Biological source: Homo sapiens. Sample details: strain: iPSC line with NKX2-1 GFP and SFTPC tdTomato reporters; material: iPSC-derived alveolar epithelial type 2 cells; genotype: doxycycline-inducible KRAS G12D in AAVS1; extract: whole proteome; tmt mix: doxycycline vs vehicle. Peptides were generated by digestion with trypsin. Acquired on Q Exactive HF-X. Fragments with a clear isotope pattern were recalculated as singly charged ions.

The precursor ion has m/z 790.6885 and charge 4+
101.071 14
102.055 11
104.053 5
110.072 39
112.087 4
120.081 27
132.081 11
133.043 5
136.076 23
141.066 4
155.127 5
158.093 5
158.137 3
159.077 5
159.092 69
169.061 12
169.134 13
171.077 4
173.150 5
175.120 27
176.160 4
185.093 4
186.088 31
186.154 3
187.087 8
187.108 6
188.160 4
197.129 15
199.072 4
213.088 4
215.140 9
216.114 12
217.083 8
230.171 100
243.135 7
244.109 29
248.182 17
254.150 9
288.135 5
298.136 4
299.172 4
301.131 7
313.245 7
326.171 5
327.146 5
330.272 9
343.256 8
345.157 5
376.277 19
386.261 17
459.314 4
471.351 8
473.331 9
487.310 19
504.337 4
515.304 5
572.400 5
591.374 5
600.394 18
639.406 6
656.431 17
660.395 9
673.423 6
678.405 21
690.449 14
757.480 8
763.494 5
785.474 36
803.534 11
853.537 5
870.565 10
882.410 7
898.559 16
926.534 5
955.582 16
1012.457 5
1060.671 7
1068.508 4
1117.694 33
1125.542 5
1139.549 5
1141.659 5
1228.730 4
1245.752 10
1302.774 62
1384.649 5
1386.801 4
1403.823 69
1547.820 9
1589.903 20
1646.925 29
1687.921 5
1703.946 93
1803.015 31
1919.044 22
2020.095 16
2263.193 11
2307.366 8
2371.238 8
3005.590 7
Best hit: GQIK[TMT6plex]EIGWTDVGGWTGQGGSILGTK[TMT6plex]R (0.99)
Modifications: a TMT 6/10/11-plex tag on K4 and a TMT 6/10/11-plex tag on K25
Cleavages seen: 19 of 25
Protein match: ATP-dependent 6-phosphofructokinase, platelet type (PFKP, Q01813)
Location: 456-481
Measured neutral mass: 3158.725 Da
Identified fragments: 230.171 (whole tag), 1703.946 (y_15), 159.092 (Imm-W), 1403.823 (y_12), 1302.774 (y_11), 785.474 (b_5), 1117.694 (y_9), 1803.015 (y_16), 186.088 (b_2), 244.109 (int. GW), 1646.925 (y_14), 175.120 (y_1), 1589.903 (y_13), 487.310 (int. K[TMT6plex]E), 600.394 (int. IK[TMT6plex]E), 656.431 (b_4), 898.559 (b_6), 955.582 (b_7), 101.071 (Imm-Q), 690.449 (y_4), 169.061 (b_2-NH3), 216.114 (int. GW-CO), 803.534 (y_5), 102.055 (Imm-E), 870.565 (a_6), 1245.752 (y_10), 215.140 (int. EI-CO), 217.083 (int. TD), 471.351 (int. IK[TMT6plex]), 757.480 (a_5), 1060.671 (y_8), 243.135 (int. EI), 301.131 (int. GGW), 673.423 (y_4-NH3), 639.406 (b_4-NH3), 158.093 (a_2), 327.146 (int. GWT-H2O), 159.077 (int. TG), 1141.659 (b_8), 288.135 (int. WT), 345.157 (int. GWT), 199.072 (int. TD-H2O), 1386.801 (y_12-NH3), 299.172 (b_3), 141.066 (int. TG-H2O), 459.314 (int. TK[TMT6plex]), 1228.730 (y_10-NH3), 112.087 (Imm-R-NH3)